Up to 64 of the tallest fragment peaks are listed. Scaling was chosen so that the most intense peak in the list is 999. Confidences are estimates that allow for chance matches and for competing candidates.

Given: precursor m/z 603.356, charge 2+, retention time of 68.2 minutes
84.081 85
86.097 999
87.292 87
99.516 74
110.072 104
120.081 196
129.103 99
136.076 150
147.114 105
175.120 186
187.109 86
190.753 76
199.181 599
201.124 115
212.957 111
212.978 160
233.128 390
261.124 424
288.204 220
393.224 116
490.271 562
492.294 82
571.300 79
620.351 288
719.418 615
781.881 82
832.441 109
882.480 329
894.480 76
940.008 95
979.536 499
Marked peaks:
* 175.120 = y(1) +R
* 393.224 = y(3) +FA
* 492.294 = y(4) +V
* 620.351 = y(5) +Q
* 719.418 = y(6) +V
* 882.480 = y(7) +Y
* 979.536 = y(8) +P
* 490.271 = y(8)^2
* 199.181 = a(2)
* 233.128 = internal PY-CO
* 261.124 = internal PY
* 86.097 = imm. L/I
* 120.081 = imm. F
* 136.076 = imm. Y
Likeliest peptide: LIPYVQVFAR
Probability correct: 0.99
Other candidates: none in contention
Chemical formula: C59H92N14O13 | Calculated monoisotopic mass: 1204.6968 Da | Cleavages seen: 7 of 9 | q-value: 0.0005 | Protein match: Endoplasmic reticulum transmembrane helix translocase (ATP13A1, F1MYA8) | Order not fixed by the main ion series: F8-A9

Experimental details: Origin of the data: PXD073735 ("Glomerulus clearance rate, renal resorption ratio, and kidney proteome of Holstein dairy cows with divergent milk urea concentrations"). Sample origin: Bos taurus. Proteolytic enzyme: trypsin. Instrument = Q Exactive HF.